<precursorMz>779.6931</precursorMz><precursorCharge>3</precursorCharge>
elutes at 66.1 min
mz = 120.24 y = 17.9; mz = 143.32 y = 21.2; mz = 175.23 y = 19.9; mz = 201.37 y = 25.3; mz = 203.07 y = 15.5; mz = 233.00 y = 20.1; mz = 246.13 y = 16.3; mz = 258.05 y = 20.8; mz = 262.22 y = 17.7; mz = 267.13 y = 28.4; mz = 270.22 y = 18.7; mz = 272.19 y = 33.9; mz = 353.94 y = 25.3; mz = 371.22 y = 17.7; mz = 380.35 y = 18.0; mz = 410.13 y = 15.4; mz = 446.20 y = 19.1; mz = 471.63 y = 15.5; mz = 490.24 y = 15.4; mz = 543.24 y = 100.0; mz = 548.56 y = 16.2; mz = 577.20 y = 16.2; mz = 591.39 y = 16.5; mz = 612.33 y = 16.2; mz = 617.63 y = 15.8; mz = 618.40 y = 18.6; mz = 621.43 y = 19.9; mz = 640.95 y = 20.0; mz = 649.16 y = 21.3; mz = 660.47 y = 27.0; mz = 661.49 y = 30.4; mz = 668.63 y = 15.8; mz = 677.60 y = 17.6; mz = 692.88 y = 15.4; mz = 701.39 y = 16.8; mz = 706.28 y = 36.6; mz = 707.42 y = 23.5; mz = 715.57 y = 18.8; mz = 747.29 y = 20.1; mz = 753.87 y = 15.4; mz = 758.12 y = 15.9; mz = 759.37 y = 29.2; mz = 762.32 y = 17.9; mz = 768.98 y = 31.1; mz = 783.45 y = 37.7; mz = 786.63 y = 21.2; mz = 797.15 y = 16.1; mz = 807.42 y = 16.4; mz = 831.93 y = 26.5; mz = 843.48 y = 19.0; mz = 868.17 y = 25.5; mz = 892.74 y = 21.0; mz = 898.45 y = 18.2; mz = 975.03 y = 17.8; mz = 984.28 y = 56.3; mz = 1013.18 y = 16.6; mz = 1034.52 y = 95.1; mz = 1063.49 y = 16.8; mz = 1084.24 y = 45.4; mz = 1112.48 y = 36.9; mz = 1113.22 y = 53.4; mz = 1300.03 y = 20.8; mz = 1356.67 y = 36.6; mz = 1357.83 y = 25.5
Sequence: LGVTGDWDHPYSTMAYPAEAR
How sure: very strong
Also possible: none found
Intensity explained: 45%
Cleavages seen: 11 of 20
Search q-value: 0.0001
Organism: Methylorubrum extorquens
Measured neutral mass: 2336.057 Da
Order not shown by the fragments: G5-D8, P10-T13, M14-A15, Y16-P17, A18-E19
Ions assigned:
175.23 y1
246.13 y2
270.22 b3
272.19 y5(2+) or b6(2+)
353.94 y6(2+)
371.22 b4
410.13 b5-H2O
446.20 y4
543.24 y5 or b6
612.33 b11-H2O(2+)
621.43 b11(2+) or y11-H2O(2+)
706.28 y6
715.57 b13(2+)
747.29 y13(2+)
759.37 y7-H2O
807.42 b15-H2O(2+)
984.28 y17(2+)
1034.52 y18(2+)
1084.24 y19(2+)
1112.48 y20(2+)
1356.67 y12
1357.83 y12 iso1

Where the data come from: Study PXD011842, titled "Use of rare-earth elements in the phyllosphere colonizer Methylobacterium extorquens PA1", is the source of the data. Sample species: Methylorubrum extorquens PA1. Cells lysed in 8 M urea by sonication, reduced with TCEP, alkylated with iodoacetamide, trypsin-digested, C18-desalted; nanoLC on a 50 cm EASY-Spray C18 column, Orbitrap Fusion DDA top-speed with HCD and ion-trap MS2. Conditions of this sample: strain: PA1; material: bacterial cells. Proteins were digested with trypsin. Acquisition: HCD on Orbitrap Fusion. Low-resolution MS/MS; allow 0.5 m/z on fragment masses.